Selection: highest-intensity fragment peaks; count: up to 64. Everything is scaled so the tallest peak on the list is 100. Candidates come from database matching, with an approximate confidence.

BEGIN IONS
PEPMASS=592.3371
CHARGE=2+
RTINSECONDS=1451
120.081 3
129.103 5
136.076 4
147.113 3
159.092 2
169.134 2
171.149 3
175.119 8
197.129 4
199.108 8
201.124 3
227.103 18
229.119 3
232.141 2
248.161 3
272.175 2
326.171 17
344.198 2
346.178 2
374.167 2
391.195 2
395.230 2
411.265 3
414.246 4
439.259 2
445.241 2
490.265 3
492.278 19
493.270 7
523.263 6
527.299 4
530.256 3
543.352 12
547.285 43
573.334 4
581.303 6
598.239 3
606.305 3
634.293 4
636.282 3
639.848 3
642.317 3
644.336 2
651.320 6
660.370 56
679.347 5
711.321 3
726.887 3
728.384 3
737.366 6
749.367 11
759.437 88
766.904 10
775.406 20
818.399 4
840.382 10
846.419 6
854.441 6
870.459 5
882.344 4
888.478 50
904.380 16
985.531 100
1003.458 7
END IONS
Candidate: VVPEVIGVTDR
ID confidence: confident, 99%
Precursor error: -1.0 ppm
Share of listed intensity explained: 64%
Bond coverage: 8 of 10
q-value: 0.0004
Order not shown by the fragments: T9-D10
Assigned peaks: 175.12 -> y1, 391.20 -> y3, 490.27 -> y4, 547.29 -> y5, 660.37 -> y6, 759.44 -> y7, 888.48 -> y8, 985.53 -> y9, 493.27 -> y9^2, 374.17 -> y3-NH3, 530.26 -> y5-NH3, 171.15 -> a2, 169.13 -> VP-CO internal, 197.13 -> VP internal, 199.11 -> PE-CO internal, 201.12 -> VT internal, 227.10 -> PE internal, 229.12 -> EV internal, 326.17 -> VPE internal, 439.26 -> PEVI internal

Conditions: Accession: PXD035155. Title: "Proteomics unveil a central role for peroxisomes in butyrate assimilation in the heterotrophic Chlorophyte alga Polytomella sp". The specimen is from Polytomella sp. SAG 198.80. Conditions of this sample: strain: SAG 198.80; material: cells; medium: HAP medium with acetate (1 gC/L); time: exponential growth phase. Digestion: trypsin. MS instrument: Q Exactive HF.